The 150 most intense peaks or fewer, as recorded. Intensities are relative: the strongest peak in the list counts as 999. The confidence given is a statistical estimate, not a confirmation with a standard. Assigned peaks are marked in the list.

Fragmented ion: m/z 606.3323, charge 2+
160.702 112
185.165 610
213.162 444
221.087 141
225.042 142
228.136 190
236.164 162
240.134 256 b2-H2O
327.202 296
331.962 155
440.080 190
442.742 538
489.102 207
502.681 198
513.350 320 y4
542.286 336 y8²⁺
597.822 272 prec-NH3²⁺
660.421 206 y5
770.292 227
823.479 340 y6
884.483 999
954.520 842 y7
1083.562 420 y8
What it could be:
#1 KEMYFPIRK: 0.99
Mods: none
Error: -2.6 ppm
Matched intensity: 39%
Precursor neutral mass: 1210.650 Da
Order not fixed by the main ion series: P6-K9

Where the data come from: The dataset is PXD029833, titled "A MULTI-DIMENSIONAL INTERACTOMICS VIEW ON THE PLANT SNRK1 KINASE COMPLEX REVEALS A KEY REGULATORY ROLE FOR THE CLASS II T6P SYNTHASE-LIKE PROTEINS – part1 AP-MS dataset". The origin of the sample is Arabidopsis thaliana. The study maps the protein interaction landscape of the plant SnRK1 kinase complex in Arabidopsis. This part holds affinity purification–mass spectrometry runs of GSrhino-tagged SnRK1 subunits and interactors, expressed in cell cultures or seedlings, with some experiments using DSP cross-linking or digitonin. Protease: trypsin.